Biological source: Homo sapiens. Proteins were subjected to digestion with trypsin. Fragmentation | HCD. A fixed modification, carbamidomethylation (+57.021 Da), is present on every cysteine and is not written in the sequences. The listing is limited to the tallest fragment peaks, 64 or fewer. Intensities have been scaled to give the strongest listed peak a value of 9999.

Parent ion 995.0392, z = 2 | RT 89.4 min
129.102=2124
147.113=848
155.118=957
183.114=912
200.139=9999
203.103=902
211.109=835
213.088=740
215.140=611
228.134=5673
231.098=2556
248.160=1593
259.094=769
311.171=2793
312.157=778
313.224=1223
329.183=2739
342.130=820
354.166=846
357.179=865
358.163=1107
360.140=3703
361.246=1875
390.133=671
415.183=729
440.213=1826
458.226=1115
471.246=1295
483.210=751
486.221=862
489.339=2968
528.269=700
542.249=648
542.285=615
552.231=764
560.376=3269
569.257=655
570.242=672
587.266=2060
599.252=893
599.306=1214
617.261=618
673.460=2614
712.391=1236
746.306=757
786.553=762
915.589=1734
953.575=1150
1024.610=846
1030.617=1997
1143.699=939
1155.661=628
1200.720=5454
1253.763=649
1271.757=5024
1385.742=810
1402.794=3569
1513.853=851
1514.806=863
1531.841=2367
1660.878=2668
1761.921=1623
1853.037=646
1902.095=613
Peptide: NLTEEMAGLDEIIAKLTK (prob. 0.90)
Mods: none | Calculated mass: 1988.0500 Da | Mass error: +7.0 ppm | Matched intensity: 83% | Cleavages seen: 16 of 17 | Measured neutral mass: 1988.064 Da
Annotated peaks:
129.102=2124 y1-H2O
147.113=848 y1
155.118=957 n/a
183.114=912 n/a
200.139=9999 a2
203.103=902 int. TE-CO
211.109=835 b2-NH3
213.088=740 int. TE-H2O
215.140=611 int. LT
228.134=5673 b2
231.098=2556 int. TE
248.160=1593 y2
259.094=769 int. EE
311.171=2793 b3-H2O
312.157=778 b3-NH3
313.224=1223 int. IAK
329.183=2739 b3
342.130=820 int. TEE-H2O
354.166=846 n/a
357.179=865 int. AGLD
358.163=1107 int. LDE
360.140=3703 int. TEE
361.246=1875 y3
390.133=671 int. EEM
415.183=729 int. GLDE
440.213=1826 b4-H2O
458.226=1115 b4
471.246=1295 int. LDEI
483.210=751 n/a
486.221=862 n/a
489.339=2968 y4
528.269=700 n/a
542.249=648 n/a
542.285=615 n/a
552.231=764 n/a
560.376=3269 y5
569.257=655 b5-H2O
570.242=672 b5-NH3
587.266=2060 b5
599.252=893 n/a
599.306=1214 n/a
617.261=618 n/a
673.460=2614 y6
712.391=1236 n/a
746.306=757 n/a
786.553=762 y7
915.589=1734 y8
953.575=1150 n/a
1024.610=846 n/a
1030.617=1997 y9
1143.699=939 y10
1155.661=628 n/a
1200.720=5454 y11
1253.763=649 n/a
1271.757=5024 y12
1385.742=810 n/a
1402.794=3569 y13
1513.853=851 n/a
1514.806=863 y14-NH3
1531.841=2367 y14
1660.878=2668 y15
1761.921=1623 y16
1853.037=646 n/a
1902.095=613 n/a